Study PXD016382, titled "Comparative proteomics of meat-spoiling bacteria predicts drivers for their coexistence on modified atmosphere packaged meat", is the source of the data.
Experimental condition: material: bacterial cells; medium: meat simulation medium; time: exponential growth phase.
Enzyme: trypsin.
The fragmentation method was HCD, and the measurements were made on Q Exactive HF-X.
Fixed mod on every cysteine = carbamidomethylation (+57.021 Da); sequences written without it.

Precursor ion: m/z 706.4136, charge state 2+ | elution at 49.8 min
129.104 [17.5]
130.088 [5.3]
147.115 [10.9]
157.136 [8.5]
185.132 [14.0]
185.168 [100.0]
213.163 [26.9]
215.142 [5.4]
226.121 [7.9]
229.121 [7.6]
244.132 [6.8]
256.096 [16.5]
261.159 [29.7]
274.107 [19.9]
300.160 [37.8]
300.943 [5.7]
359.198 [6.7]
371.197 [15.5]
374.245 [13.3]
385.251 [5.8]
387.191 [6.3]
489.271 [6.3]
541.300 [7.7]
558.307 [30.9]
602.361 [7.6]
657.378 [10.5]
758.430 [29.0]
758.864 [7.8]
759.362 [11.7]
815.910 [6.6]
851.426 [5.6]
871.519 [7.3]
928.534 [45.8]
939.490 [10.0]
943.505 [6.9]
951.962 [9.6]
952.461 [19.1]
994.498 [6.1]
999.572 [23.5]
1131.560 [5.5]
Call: IADLAGLTVPQSAR, 0.90
Chemical formula: C61H106N18O20 | Precursor error: +20.9 ppm | Share of listed intensity explained: 37% | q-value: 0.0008
Ions assigned: {"a2": 157.14, "b2": 185.13, "b3": 300.16, "int(ADLA)": 371.20, "b6": 541.30, "y5": 558.31, "y6": 657.38, "y7": 758.43, "y8": 871.52, "y9": 928.53, "y10": 999.57}